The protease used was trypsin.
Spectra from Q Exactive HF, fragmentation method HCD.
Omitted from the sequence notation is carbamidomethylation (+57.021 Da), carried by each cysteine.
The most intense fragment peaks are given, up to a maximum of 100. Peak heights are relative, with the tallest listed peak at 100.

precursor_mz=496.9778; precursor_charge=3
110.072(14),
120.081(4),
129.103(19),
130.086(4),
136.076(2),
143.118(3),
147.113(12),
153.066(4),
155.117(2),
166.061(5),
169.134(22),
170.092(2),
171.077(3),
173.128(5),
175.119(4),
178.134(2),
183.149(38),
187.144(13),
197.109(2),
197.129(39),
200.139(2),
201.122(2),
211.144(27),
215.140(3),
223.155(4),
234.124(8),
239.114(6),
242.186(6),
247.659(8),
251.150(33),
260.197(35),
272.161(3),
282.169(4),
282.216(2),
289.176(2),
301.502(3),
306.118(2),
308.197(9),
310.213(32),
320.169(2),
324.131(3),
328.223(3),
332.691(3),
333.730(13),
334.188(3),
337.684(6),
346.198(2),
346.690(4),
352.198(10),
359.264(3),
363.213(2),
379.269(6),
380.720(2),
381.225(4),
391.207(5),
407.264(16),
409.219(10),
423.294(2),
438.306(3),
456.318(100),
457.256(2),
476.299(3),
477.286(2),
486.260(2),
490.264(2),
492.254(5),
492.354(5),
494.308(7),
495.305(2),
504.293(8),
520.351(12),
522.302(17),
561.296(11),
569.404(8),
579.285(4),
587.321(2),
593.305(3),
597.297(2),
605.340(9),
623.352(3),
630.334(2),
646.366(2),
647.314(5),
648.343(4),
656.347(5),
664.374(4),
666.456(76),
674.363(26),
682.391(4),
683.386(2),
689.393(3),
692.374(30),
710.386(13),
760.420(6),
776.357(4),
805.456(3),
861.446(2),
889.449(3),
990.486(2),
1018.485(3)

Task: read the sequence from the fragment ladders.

At charge 3+, a precursor m/z of 496.9778 gives a neutral mass of 1487.912 Da.

y ladder (C-terminus first), start = water + proton (19.018):
y1 147.113: +128.095 = K
y2 260.197: +113.084 = L/I
y3 359.264: +99.067 = V
y4 456.318: +97.054 = P
y5 569.404: +113.086 = L/I
y6 666.456: +97.052 = P
Last y ion to MH+: 822.46 = an unread stretch

b-ion series, N-terminus onward, starting at 1.007 (a proton):
b2 251.150: +250.143 = a gap that could be H + L/I
b3 352.198: +101.048 = T
b4 409.219: +57.021 = G
b5 522.302: +113.083 = L/I
b6 623.352: +101.050 = T
b7 710.386: +87.034 = S

The complement of y 666.456 lies 113.08 from b 710.386: L/I

Result: [250.143]TGLTSLPLPVLK, incomplete where a mass is shown. I and L are not distinguished.

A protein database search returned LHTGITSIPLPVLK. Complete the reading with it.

LH weighs 250.143, for the gap of 250.143.
Total: 1487.908 Da calculated, 1487.912 Da from the precursor.

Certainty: 99%
Peaks accounted for: 147.11 y1 | 260.20 y2 | 359.26 y3 | 456.32 y4 | 569.40 y5 | 666.46 y6 | 333.73 y6++ | 251.15 b2 | 352.20 b3 | 409.22 b4 | 522.30 b5 | 623.35 b6 | 710.39 b7 | 129.10 y1-H2O | 130.09 y1-NH3 | 242.19 y2-H2O | 438.31 y4-H2O | 334.19 b3-H2O | 391.21 b4-H2O | 504.29 b5-H2O | 605.34 b6-H2O | 692.37 b7-H2O | 346.69 b7-H2O++ | 805.46 b8-H2O | 223.16 a2 | 381.23 a4 | 494.31 a5 | 682.39 a7 | 169.13 internal-PV-CO | 173.13 internal-SI-CO | 183.15 internal-IP-CO | 187.14 internal-IT-CO | 197.13 internal-PV | 201.12 internal-SI | 211.14 internal-IP | 215.14 internal-IT | 239.11 internal-HT | 272.16 internal-TGI | 308.20 internal-PLP | 310.21 internal-LPV | 407.26 internal-PLPV | 423.29 internal-LPVL | 520.35 internal-PLPVL | 110.07 imm. H